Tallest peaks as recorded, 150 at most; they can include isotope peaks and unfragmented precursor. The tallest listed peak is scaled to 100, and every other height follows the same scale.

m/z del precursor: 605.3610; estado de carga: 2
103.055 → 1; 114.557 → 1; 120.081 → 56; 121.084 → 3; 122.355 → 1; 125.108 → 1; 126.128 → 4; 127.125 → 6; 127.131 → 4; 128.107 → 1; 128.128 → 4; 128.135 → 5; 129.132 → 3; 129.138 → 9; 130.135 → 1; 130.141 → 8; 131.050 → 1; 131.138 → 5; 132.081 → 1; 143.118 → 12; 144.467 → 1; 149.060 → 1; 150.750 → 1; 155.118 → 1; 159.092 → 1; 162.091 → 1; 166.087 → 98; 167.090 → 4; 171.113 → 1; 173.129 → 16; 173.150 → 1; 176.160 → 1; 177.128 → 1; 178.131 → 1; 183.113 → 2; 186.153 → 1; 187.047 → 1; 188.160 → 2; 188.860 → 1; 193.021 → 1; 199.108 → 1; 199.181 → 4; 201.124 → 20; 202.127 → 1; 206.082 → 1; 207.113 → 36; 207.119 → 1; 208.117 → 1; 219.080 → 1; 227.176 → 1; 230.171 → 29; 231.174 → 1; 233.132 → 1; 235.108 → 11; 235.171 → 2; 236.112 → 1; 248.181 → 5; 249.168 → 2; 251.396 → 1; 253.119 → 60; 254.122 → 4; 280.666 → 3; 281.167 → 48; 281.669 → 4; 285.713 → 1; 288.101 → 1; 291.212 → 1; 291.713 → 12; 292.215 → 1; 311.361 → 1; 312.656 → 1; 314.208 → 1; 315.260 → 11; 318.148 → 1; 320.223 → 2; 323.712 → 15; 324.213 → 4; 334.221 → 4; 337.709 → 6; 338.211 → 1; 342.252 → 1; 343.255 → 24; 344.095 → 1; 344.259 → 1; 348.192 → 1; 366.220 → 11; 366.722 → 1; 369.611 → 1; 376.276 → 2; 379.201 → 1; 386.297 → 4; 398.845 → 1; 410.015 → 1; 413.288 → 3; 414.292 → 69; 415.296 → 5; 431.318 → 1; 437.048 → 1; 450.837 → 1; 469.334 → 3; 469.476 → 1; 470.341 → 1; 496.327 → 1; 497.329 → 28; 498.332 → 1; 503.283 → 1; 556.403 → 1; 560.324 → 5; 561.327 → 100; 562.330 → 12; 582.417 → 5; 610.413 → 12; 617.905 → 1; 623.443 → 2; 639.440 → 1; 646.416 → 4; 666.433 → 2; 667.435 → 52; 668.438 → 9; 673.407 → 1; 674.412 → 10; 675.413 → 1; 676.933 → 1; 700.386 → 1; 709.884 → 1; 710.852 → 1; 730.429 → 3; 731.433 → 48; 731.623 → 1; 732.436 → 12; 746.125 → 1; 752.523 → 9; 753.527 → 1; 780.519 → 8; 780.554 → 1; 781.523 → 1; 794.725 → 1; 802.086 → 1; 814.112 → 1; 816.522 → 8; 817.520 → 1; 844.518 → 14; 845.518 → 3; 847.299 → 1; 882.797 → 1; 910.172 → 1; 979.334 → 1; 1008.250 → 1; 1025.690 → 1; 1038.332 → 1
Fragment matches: 166.087 is y1 +F, 253.119 is y2 +S, 343.255 is b1 +(+229.16)-L, 414.292 is b2 +A, 561.327 is b3 +M(+15.99), 674.412 is b4 +I, 731.433 is b5 +G, 844.518 is b6 +I, 235.108 is y2-18, 348.192 is y3-18, 497.329 is b3-64, 610.413 is b4-64, 667.435 is b5-64, 780.519 is b6-64, 315.260 is a1, 386.297 is a2, 646.416 is a4, 816.522 is a6, 143.118 is IG-28 internal, 171.113 is IG internal, 173.129 is IS-28 internal, 183.113 is IS-18 internal, 199.181 is II-28 internal, 201.124 is IS internal, 219.080 is AM(+15.99) internal, 227.176 is II internal, 314.208 is IIS internal, 318.148 is M(+15.99)IG internal, 120.081 is imm F, 230.171 is cleaved tag, 126.128 is reporter, 127.125 is reporter, 127.131 is reporter, 128.128 is reporter, 128.135 is reporter, 129.132 is reporter, 129.138 is reporter, 130.135 is reporter, 130.141 is reporter, 131.138 is reporter, 121.084 is imm F iso1, 167.090 is y1 iso1, 202.127 is IS internal iso1, 231.174 is cleaved tag iso1, 236.112 is y2-18 iso1, 254.122 is y2 iso1, 344.259 is b1 iso1, 415.296 is b2 iso1, 498.332 is b3-64 iso1, 562.330 is b3 iso1, 668.438 is b5-64 iso1, 675.413 is b4 iso1, 732.436 is b5 iso1, 781.523 is b6-64 iso1, 817.520 is a6 iso1, 845.518 is b6 iso1
First choice: (+229.16)-LAM(+15.99)IGIISF
Chance of being right: 99%
PTMs: a TMT 6/10/11-plex tag on the N-terminus and oxidation on M3
Elemental formula: C54[13C]4H97N10[15N]O14S
Monoisotopic mass: 1208.7042 Da
Matched intensity: 77%
Cleavages seen: 8 of 8
Precursor neutral mass: 1208.707 Da
Peptide ends: one end was not made by the enzyme
Residues the ladder does not order: none

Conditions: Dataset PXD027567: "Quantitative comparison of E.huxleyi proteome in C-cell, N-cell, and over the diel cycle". Sampled organism(s): Emiliania huxleyi. The peptides result from digestion with trypsin. The mass spectrometer used was Q Exactive HF, with HCD as the fragmentation method.